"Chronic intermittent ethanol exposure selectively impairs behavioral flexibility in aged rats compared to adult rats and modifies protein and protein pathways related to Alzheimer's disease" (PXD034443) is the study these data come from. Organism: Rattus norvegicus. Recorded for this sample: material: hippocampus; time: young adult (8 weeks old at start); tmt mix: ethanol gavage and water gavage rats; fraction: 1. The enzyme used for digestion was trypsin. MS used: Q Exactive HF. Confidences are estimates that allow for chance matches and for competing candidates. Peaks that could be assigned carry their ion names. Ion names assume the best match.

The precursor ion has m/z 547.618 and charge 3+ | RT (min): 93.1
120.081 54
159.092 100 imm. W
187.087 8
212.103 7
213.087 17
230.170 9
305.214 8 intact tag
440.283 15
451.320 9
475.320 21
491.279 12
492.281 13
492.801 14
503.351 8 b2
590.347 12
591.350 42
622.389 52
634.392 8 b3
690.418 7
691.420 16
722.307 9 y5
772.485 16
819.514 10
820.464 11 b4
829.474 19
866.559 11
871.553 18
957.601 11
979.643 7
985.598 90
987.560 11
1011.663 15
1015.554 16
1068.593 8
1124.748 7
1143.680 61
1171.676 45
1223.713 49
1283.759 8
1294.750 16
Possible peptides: {"[TMTpro]-VVMWVC[Carbamidomethyl]NLC[Carbamidomethyl]R": "good, 90%"}
Modifications: a TMTpro tag on the N-terminus, carbamidomethylation on C6 and carbamidomethylation on C9; Elemental formula: C65[13C]7H118N18[15N]2O17S3; Monoisotopic mass: 1639.8322 Da; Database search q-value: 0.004; Residues whose order the peaks leave open: V1-V2, C6-R10